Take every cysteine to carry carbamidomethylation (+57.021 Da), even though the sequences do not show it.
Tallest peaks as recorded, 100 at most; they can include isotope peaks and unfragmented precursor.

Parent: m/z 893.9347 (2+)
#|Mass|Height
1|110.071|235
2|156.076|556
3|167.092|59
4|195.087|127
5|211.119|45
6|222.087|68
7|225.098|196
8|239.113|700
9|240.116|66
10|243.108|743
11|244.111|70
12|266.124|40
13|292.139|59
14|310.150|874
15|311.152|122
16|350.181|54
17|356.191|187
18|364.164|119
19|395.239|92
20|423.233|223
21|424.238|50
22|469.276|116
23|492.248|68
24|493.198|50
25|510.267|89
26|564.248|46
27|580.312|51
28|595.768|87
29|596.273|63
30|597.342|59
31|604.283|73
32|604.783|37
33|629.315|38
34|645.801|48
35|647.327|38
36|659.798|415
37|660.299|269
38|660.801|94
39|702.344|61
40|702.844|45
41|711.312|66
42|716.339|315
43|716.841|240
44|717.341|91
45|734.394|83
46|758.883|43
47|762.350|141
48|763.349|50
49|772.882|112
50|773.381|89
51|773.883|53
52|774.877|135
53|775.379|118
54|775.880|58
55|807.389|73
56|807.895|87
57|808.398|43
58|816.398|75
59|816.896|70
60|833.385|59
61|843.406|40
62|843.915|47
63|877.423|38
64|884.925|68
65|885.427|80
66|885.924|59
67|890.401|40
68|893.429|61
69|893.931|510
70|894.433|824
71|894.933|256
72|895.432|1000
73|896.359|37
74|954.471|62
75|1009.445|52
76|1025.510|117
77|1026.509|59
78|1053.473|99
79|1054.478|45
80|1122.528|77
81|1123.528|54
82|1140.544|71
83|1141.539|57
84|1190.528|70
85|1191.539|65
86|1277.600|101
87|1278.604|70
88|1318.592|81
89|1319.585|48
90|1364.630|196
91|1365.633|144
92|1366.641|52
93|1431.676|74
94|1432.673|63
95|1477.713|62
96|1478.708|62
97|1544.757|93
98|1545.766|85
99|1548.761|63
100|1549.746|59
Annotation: 110.071 Imm-H; 156.076 y1; 211.119 a2; 225.098 y2-H2O; 239.113 b2; 240.116 b2 iso1; 243.108 y2; 244.111 y2 iso1; 266.124 int. HQ; 292.139 b3-H2O; 310.150 b3; 311.152 b3 iso1; 356.191 y3; 395.239 a4; 423.233 b4; 424.238 b4 iso1; 469.276 y4; 510.267 b5; 580.312 y5-NH3; 595.768 b11^2+; 596.273 b11^2+ iso1; 629.315 b6-H2O; 647.327 b6; 659.798 b12^2+; 660.299 b12^2+ iso1; 660.801 b12^2+ iso2; 716.339 b13^2+; 716.841 b13^2+ iso1; 717.341 b13^2+ iso2; 734.394 y6; 762.350 b7; 763.349 b7 iso1; 772.882 b14^2+; 773.381 b14^2+ iso1; 773.883 b14^2+ iso2; 774.877 y14^2+; 775.379 y14^2+ iso1; 775.880 y14^2+ iso2; 807.389 b15-H2O^2+; 807.895 b15-H2O^2+ iso1; 808.398 b15-H2O^2+ iso2; 816.398 b15^2+; 816.896 b15^2+ iso1; 833.385 b8; 843.406 y15^2+; 843.915 y15^2+ iso1; 884.925 parent-H2O^2+; 885.427 parent-H2O^2+ iso1; 885.924 parent-H2O^2+ iso2; 890.401 b9; 893.931 parent^2+; 894.433 parent^2+ iso1; 894.933 parent^2+ iso2; 954.471 y8; 1025.510 y9; 1026.509 y9 iso1; 1053.473 b10; 1054.478 b10 iso1; 1122.528 y10-H2O; 1123.528 y10-H2O iso1; 1140.544 y10; 1141.539 y10 iso1; 1190.528 b11; 1191.539 b11 iso1; 1277.600 y11; 1278.604 y11 iso1; 1318.592 b12; 1319.585 b12 iso1; 1364.630 y12; 1365.633 y12 iso1; 1366.641 y12 iso2; 1431.676 b13; 1432.673 b13 iso1; 1477.713 y13; 1478.708 y13 iso1; 1544.757 b14; 1545.766 b14 iso1; 1548.761 y14
Best candidate: THAISHDAGYHQLISH
How sure: 0.99
PTMs: none
Calculated monoisotopic mass: 1785.8547 Da
Error: +0.1 ppm
Bond coverage: 15 of 15
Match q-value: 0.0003
Observed mass: 1785.855 Da
Cleavage: one end was not made by the enzyme

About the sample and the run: The sample was prepared from Arabidopsis thaliana. Recorded for this sample: material: anthers; time: flower stage 12-15; genotype: wild type; extract: anti-FLAG immunoprecipitation. The proteins had been digested by trypsin. Setup: LTQ, HCD.